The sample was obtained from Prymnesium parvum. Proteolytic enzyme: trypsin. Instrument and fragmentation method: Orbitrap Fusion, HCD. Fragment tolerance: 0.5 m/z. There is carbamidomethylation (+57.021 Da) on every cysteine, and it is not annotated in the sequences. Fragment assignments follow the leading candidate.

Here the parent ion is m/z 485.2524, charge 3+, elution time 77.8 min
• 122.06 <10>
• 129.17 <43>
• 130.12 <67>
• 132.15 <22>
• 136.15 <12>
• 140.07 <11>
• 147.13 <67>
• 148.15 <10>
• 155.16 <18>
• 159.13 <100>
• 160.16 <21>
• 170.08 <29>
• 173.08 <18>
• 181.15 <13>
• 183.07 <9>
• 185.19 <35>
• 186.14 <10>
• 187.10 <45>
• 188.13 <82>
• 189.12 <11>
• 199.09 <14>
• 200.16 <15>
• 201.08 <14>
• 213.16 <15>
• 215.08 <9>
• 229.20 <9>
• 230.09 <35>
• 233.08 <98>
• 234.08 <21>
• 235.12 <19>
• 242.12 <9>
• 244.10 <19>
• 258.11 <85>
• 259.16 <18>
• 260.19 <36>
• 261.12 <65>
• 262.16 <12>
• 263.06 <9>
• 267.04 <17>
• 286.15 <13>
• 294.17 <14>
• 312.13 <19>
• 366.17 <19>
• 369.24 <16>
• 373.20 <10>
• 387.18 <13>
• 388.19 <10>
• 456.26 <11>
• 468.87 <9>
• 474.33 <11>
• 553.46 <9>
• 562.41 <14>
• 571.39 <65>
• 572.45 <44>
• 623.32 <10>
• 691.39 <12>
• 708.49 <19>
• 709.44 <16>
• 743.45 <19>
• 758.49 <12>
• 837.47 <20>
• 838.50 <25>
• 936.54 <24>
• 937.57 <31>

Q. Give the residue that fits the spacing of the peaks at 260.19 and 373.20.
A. The gap is 113.01, which matches leucine or isoleucine (L/I), residue mass 113.08.

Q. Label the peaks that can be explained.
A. 147.13 -> y1 +K, 260.19 -> y2 +L, 373.20 -> y3 +L, 187.10 -> y3 2+, 474.33 -> y4 +T, 571.39 -> y5 +P, 708.49 -> y6 +H, 837.47 -> y7 +E, 936.54 -> y8 +V, 468.87 -> y8 2+, 261.12 -> b2 +ME, 129.17 -> y1-H2O, 130.12 -> y1-NH3, 691.39 -> y6-NH3, 233.08 -> a2, 159.13 -> Imm-W

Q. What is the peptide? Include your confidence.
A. MEAWVEHPTLLK
Certainty: 0.99

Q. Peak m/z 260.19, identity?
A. At m/z 260.19: y2, corresponding to the last 2 residues (LK), charge 1+.

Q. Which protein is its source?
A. Aconitate hydratase B (AB1Y20_016560, A0AB34IB11), residues 673 to 684.

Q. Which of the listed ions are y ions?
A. y1, y2, y3, y4, y5, y6, y7 and y8.

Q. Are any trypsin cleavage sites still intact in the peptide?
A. None were missed.